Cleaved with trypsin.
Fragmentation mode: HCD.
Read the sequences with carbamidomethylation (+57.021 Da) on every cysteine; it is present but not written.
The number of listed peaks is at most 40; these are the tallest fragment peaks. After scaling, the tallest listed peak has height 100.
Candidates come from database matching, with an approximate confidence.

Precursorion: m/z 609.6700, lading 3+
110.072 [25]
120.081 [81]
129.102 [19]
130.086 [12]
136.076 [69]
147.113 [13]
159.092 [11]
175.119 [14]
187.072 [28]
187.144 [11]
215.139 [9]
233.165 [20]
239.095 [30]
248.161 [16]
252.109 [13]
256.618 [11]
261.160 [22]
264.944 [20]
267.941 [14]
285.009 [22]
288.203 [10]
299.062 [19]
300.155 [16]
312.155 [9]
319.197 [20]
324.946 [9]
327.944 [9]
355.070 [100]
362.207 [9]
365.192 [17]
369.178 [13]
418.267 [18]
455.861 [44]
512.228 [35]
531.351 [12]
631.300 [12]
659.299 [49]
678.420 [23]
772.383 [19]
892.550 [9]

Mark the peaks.
  147.113 y1
  248.161 y2
  319.197 y3
  418.267 y4
  531.351 y5
  678.420 y6
  892.550 y8
  252.109 b2
  365.192 b3
  512.228 b4
  256.618 b4^2+
  659.299 b5
  772.383 b6
  129.102 y1-18
  130.086 y1-17
  631.300 a5
  187.144 int TI-28
  215.139 int TI
  233.165 int FL-28
  261.160 int FL
  362.207 int TIF
  110.072 imm H
  120.081 imm F
  136.076 imm Y

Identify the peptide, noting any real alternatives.
HNLM[Oxidation]FLYTIFIVATK, very strong, 99%